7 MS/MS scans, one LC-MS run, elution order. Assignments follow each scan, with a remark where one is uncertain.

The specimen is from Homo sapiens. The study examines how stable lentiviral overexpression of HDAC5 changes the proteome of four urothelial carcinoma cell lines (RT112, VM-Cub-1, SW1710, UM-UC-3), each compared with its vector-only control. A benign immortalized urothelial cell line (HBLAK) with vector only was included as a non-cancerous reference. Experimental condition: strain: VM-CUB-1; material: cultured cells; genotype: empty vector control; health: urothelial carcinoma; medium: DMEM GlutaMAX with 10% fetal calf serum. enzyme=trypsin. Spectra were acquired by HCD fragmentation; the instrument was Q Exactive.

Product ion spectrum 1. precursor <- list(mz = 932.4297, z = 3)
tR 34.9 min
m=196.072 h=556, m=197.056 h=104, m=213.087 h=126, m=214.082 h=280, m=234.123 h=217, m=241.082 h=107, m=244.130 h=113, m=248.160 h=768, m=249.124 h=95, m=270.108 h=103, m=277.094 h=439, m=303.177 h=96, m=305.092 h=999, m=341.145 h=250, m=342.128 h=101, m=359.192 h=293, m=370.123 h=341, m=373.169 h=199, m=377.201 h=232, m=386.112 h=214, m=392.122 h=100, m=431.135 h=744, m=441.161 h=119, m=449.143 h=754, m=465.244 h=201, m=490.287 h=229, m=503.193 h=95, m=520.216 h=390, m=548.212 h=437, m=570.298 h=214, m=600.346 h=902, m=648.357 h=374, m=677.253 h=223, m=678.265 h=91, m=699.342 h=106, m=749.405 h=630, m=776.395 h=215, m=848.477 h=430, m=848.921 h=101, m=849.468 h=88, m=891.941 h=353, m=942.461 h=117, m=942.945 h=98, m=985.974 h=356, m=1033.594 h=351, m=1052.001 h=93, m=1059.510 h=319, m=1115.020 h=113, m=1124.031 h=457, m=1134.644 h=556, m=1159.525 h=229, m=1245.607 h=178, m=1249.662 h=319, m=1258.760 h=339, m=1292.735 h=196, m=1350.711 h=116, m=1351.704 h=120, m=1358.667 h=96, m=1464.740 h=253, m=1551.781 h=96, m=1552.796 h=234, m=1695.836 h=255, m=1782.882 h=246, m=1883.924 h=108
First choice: unknown

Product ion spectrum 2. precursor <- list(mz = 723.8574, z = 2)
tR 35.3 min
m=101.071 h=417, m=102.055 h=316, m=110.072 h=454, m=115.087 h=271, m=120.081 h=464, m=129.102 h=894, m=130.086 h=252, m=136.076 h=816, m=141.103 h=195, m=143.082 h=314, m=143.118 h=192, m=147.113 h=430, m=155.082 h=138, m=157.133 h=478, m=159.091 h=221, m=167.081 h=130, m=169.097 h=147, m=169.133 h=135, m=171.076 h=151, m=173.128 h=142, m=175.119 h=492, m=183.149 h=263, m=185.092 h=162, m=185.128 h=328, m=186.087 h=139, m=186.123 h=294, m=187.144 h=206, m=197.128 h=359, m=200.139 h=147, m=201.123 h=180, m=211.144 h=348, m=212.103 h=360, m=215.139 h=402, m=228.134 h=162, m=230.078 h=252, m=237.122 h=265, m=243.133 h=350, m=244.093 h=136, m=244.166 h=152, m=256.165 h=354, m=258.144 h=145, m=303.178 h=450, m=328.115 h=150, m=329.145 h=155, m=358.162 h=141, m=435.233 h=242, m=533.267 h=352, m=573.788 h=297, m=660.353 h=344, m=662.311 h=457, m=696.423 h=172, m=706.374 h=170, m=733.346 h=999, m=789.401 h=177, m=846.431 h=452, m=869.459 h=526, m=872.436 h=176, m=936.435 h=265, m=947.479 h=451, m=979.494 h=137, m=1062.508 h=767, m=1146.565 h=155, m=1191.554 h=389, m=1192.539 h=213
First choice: AALEDTLAETE[+57.0215]AR, 55%
Fragment annotation:
m=101.071 h=417 ?, m=102.055 h=316 imm(E), m=110.072 h=454 ?, m=115.087 h=271 a2+, m=120.081 h=464 ?, m=129.102 h=894 ?, m=130.086 h=252 ?, m=136.076 h=816 ?, m=141.103 h=195 ?, m=143.082 h=314 b2+, m=143.118 h=192 ?, m=147.113 h=430 ?, m=155.082 h=138 ?, m=157.133 h=478 ?, m=159.091 h=221 ?, m=167.081 h=130 ?, m=169.097 h=147 ?, m=169.133 h=135 ?, m=171.076 h=151 ?, m=173.128 h=142 ?, m=175.119 h=492 y1+, m=183.149 h=263 ?, m=185.092 h=162 ?, m=185.128 h=328 ?, m=186.087 h=139 ?, m=186.123 h=294 ?, m=187.144 h=206 ?, m=197.128 h=359 ?, m=200.139 h=147 ?, m=201.123 h=180 ?, m=211.144 h=348 ?, m=212.103 h=360 ?, m=215.139 h=402 ?, m=228.134 h=162 ?, m=230.078 h=252 ?, m=237.122 h=265 ?, m=243.133 h=350 ?, m=244.093 h=136 ?, m=244.166 h=152 ?, m=256.165 h=354 b3+, m=258.144 h=145 ?, m=303.178 h=450 ?, m=328.115 h=150 ?, m=329.145 h=155 ?, m=358.162 h=141 internal LED, m=435.233 h=242 ?, m=533.267 h=352 y4+, m=573.788 h=297 ?, m=660.353 h=344 ?, m=662.311 h=457 y5+, m=696.423 h=172 ?, m=706.374 h=170 ?, m=733.346 h=999 y6+, m=789.401 h=177 ?, m=846.431 h=452 y7+, m=869.459 h=526 ?, m=872.436 h=176 ?, m=936.435 h=265 ?, m=947.479 h=451 y8+, m=979.494 h=137 ?, m=1062.508 h=767 y9+, m=1146.565 h=155 ?, m=1191.554 h=389 y10+, m=1192.539 h=213 ?

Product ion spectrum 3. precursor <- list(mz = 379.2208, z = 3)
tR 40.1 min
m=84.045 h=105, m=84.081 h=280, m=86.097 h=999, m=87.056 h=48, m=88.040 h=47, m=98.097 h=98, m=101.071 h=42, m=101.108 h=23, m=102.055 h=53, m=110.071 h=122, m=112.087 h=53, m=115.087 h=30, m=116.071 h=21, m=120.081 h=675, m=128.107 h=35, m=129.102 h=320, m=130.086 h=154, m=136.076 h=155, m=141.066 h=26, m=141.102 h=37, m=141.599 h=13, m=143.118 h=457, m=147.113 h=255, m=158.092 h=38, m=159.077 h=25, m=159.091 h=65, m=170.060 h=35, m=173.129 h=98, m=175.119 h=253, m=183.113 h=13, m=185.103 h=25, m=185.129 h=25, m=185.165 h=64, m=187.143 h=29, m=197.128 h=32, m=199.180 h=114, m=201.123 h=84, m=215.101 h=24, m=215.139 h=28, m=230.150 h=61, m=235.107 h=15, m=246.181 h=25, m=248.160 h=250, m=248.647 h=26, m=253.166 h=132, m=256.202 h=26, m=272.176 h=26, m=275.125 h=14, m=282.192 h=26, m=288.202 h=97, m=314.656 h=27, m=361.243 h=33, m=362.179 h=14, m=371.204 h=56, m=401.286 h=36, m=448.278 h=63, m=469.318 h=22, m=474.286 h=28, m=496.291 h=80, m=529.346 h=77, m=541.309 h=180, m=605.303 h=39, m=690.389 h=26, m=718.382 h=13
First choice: [+57.0215]-IRVDFSITK, 45%; or IRVD[+57.0215]FSITK, 5%
These differ only in where the modification sits.
Fragment annotation, assuming the first:
m=84.045 h=105 ?, m=84.081 h=280 imm(K-NH3), m=86.097 h=999 imm(L/I), m=87.056 h=48 ?, m=88.040 h=47 imm(D), m=98.097 h=98 ?, m=101.071 h=42 ?, m=101.108 h=23 imm(K), m=102.055 h=53 ?, m=110.071 h=122 ?, m=112.087 h=53 imm(R-NH3), m=115.087 h=30 ?, m=116.071 h=21 y2-NH3++, m=120.081 h=675 imm(F), m=128.107 h=35 ?, m=129.102 h=320 y1-H2O+, m=130.086 h=154 y1-NH3+, m=136.076 h=155 ?, m=141.066 h=26 ?, m=141.102 h=37 ?, m=141.599 h=13 ?, m=143.118 h=457 a1+, m=147.113 h=255 y1+, m=158.092 h=38 ?, m=159.077 h=25 ?, m=159.091 h=65 ?, m=170.060 h=35 ?, m=173.129 h=98 internal SI-CO, m=175.119 h=253 ?, m=183.113 h=13 internal SI-H2O, m=185.103 h=25 ?, m=185.129 h=25 ?, m=185.165 h=64 ?, m=187.143 h=29 internal IT-CO, m=197.128 h=32 internal IT-H2O, m=199.180 h=114 ?, m=201.123 h=84 internal SI, m=215.101 h=24 internal VD, m=215.139 h=28 internal IT, m=230.150 h=61 y2-H2O+, m=235.107 h=15 internal FS, m=246.181 h=25 ?, m=248.160 h=250 y2+, m=248.647 h=26 ?, m=253.166 h=132 ?, m=256.202 h=26 ?, m=272.176 h=26 ?, m=275.125 h=14 ?, m=282.192 h=26 ?, m=288.202 h=97 ?, m=314.656 h=27 ?, m=361.243 h=33 y3+, m=362.179 h=14 ?, m=371.204 h=56 internal RVD, m=401.286 h=36 ?, m=448.278 h=63 y4+, m=469.318 h=22 ?, m=474.286 h=28 ?, m=496.291 h=80 ?, m=529.346 h=77 ?, m=541.309 h=180 b4+, m=605.303 h=39 ?, m=690.389 h=26 ?, m=718.382 h=13 ?

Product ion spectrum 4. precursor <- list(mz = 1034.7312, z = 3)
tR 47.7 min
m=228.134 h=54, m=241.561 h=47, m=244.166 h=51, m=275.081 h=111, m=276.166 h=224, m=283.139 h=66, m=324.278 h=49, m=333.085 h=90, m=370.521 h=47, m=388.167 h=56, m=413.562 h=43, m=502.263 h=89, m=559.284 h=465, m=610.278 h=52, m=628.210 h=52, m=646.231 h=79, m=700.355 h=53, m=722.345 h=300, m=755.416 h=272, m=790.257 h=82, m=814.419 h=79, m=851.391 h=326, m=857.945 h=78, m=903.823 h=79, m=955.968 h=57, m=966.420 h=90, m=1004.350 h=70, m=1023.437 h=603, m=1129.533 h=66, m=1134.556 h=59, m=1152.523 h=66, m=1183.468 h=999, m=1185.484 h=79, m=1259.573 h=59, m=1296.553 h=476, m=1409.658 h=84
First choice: [+57.0215]-DKDDDGGEDDDANC[+57.0215]NLIC[+57.0215]GDEYGPETR, 65%
Fragment annotation:
m=228.134 h=54 internal NL, m=241.561 h=47 ?, m=244.166 h=51 ?, m=275.081 h=111 internal NC[+57.0215], m=276.166 h=224 y2+, m=283.139 h=66 b2-H2O+, m=324.278 h=49 ?, m=333.085 h=90 internal C[+57.0215]GD, m=370.521 h=47 ?, m=388.167 h=56 internal C[+57.0215]NL, m=413.562 h=43 ?, m=502.263 h=89 y4+, m=559.284 h=465 y5+, m=610.278 h=52 ?, m=628.210 h=52 ?, m=646.231 h=79 b5+, m=700.355 h=53 ?, m=722.345 h=300 y6+, m=755.416 h=272 ?, m=790.257 h=82 b14++, m=814.419 h=79 ?, m=851.391 h=326 y7+, m=857.945 h=78 ?, m=903.823 h=79 b16++, m=955.968 h=57 ?, m=966.420 h=90 y8+, m=1004.350 h=70 b9+, m=1023.437 h=603 y9+, m=1129.533 h=66 ?, m=1134.556 h=59 ?, m=1152.523 h=66 ?, m=1183.468 h=999 y10+, m=1185.484 h=79 ?, m=1259.573 h=59 ?, m=1296.553 h=476 y11+, m=1409.658 h=84 ?

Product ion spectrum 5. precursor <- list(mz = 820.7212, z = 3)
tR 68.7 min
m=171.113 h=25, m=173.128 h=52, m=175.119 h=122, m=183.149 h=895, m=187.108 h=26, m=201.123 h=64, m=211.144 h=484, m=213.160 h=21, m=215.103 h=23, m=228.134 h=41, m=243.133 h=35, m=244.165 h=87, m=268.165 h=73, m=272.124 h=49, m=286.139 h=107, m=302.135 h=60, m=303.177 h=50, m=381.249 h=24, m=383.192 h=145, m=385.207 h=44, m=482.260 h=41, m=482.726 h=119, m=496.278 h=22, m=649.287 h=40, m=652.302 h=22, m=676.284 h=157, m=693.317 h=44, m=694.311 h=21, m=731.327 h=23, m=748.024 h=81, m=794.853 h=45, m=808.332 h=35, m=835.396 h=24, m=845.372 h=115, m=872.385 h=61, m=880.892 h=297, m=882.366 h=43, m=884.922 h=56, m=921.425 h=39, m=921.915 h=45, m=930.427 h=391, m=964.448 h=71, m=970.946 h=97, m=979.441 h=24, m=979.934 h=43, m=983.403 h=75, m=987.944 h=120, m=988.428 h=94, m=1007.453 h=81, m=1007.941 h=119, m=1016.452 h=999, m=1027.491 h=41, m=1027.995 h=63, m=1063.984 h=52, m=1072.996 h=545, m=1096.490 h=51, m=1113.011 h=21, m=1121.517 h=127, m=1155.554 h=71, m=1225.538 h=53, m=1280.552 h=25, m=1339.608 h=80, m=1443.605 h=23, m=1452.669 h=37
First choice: no reliable match

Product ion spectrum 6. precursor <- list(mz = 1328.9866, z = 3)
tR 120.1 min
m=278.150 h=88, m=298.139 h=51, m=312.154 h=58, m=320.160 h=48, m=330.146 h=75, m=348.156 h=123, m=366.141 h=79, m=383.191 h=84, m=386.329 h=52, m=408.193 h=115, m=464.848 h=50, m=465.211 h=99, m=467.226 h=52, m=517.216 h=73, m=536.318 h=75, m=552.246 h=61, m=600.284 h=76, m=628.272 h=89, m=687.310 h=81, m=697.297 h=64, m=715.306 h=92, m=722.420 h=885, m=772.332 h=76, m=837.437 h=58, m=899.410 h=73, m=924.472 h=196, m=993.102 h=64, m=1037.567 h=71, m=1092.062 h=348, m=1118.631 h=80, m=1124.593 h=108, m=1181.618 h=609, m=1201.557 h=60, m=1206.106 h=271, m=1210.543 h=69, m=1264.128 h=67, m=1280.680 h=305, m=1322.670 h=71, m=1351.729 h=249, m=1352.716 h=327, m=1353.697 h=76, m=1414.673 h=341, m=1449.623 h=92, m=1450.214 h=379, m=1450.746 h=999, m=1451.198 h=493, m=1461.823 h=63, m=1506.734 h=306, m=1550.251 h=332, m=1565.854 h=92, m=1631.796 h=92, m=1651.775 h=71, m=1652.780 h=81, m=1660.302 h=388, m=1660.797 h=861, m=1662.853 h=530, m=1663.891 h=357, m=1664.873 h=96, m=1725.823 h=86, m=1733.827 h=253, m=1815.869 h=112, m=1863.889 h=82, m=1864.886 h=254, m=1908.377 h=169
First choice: GISPYFGYSIAGNMDLDRNSYPDVAVGSLSDSVTIFR picked at isotope +1, 99%
Fragment annotation:
m=278.150 h=88 ?, m=298.139 h=51 ?, m=312.154 h=58 internal PDV, m=320.160 h=48 ?, m=330.146 h=75 internal SPY-H2O, m=348.156 h=123 internal SPY, m=366.141 h=79 ?, m=383.191 h=84 internal PDVA, m=386.329 h=52 ?, m=408.193 h=115 internal PYF, m=464.848 h=50 ?, m=465.211 h=99 internal PYFG, m=467.226 h=52 ?, m=517.216 h=73 ?, m=536.318 h=75 y4+, m=552.246 h=61 ?, m=600.284 h=76 ?, m=628.272 h=89 internal PYFGY, m=687.310 h=81 ?, m=697.297 h=64 ?, m=715.306 h=92 internal PYFGYS, m=722.420 h=885 y6+, m=772.332 h=76 ?, m=837.437 h=58 y7+, m=899.410 h=73 ?, m=924.472 h=196 y8+, m=993.102 h=64 ?, m=1037.567 h=71 y9+, m=1092.062 h=348 y20++, m=1118.631 h=80 ?, m=1124.593 h=108 y10+, m=1181.618 h=609 y11+, m=1201.557 h=60 b22-NH3++, m=1206.106 h=271 y22++, m=1210.543 h=69 ?, m=1264.128 h=67 ?, m=1280.680 h=305 y12+, m=1322.670 h=71 ?, m=1351.729 h=249 y13+, m=1352.716 h=327 ?, m=1353.697 h=76 ?, m=1414.673 h=341 y26++, m=1449.623 h=92 ?, m=1450.214 h=379 y27++, m=1450.746 h=999 ?, m=1451.198 h=493 ?, m=1461.823 h=63 ?, m=1506.734 h=306 y28++, m=1550.251 h=332 y29++, m=1565.854 h=92 ?, m=1631.796 h=92 y30++, m=1651.775 h=71 y31-NH3++, m=1652.780 h=81 ?, m=1660.302 h=388 y31++, m=1660.797 h=861 y31++ isotope, m=1662.853 h=530 y16+, m=1663.891 h=357 ?, m=1664.873 h=96 ?, m=1725.823 h=86 ?, m=1733.827 h=253 y32++, m=1815.869 h=112 ?, m=1863.889 h=82 y34++, m=1864.886 h=254 ?, m=1908.377 h=169 ?

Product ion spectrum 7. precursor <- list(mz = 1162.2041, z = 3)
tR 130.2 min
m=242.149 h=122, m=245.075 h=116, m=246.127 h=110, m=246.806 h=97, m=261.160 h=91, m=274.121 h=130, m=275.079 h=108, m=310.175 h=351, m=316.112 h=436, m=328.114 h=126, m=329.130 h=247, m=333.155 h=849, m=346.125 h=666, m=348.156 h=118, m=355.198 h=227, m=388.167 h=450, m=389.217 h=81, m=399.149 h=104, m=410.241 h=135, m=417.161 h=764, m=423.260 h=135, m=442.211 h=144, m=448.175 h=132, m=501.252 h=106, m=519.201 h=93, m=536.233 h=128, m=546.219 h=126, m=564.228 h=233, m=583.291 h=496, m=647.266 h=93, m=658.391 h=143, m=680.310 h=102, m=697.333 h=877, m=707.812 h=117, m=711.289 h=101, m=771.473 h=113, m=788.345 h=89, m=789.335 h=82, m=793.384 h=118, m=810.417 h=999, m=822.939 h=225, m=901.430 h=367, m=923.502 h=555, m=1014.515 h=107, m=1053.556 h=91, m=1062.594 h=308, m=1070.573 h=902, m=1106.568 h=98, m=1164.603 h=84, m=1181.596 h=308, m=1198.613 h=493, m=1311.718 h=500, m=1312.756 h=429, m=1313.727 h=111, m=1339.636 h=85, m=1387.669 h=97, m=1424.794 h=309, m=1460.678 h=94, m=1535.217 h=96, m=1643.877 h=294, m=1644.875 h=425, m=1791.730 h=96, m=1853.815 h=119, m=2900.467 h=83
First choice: TDEAFFDSEN[+0.9840]DPEKC[+57.0215]C[+57.0215]LLLQFILNC[+57.0215]LYK picked at isotope +1, 45%; or TDEAFFDSENDPEKC[+57.0215]C[+57.0215]LLLQFILNC[+57.0215]LYK picked at isotope +2, 40%
The 1 Da shift has two readings: isotope or deamidation.
Fragment annotation, assuming the first:
m=242.149 h=122 internal LQ, m=245.075 h=116 internal DE, m=246.127 h=110 internal C[+57.0215]L-CO, m=246.806 h=97 ?, m=261.160 h=91 internal FI, m=274.121 h=130 internal C[+57.0215]L, m=275.079 h=108 internal NC[+57.0215], m=310.175 h=351 y2+, m=316.112 h=436 internal DEA, m=328.114 h=126 b3-H2O+, m=329.130 h=247 ?, m=333.155 h=849 ?, m=346.125 h=666 b3+, m=348.156 h=118 internal EAF, m=355.198 h=227 internal PEK, m=388.167 h=450 internal LNC[+57.0215], m=389.217 h=81 internal LQF, m=399.149 h=104 b4-H2O+, m=410.241 h=135 ?, m=417.161 h=764 b4+, m=423.260 h=135 y3+, m=442.211 h=144 ?, m=448.175 h=132 ?, m=501.252 h=106 internal ILNC[+57.0215], m=519.201 h=93 ?, m=536.233 h=128 a5+, m=546.219 h=126 b5-H2O+, m=564.228 h=233 b5+, m=583.291 h=496 y4+, m=647.266 h=93 ?, m=658.391 h=143 ?, m=680.310 h=102 y5-NH3+, m=697.333 h=877 y5+, m=707.812 h=117 ?, m=711.289 h=101 ?, m=771.473 h=113 ?, m=788.345 h=89 internal PEKC[+57.0215]C[+57.0215]L, m=789.335 h=82 ?, m=793.384 h=118 y6-NH3+, m=810.417 h=999 y6+, m=822.939 h=225 ?, m=901.430 h=367 ?, m=923.502 h=555 y7+, m=1014.515 h=107 ?, m=1053.556 h=91 ?, m=1062.594 h=308 ?, m=1070.573 h=902 y8+, m=1106.568 h=98 y17++, m=1164.603 h=84 ?, m=1181.596 h=308 y9-NH3+, m=1198.613 h=493 ?, m=1311.718 h=500 y10+, m=1312.756 h=429 ?, m=1313.727 h=111 ?, m=1339.636 h=85 ?, m=1387.669 h=97 ?, m=1424.794 h=309 y11+, m=1460.678 h=94 y23++, m=1535.217 h=96 ?, m=1643.877 h=294 ?, m=1644.875 h=425 ?, m=1791.730 h=96 ?, m=1853.815 h=119 ?, m=2900.467 h=83 ?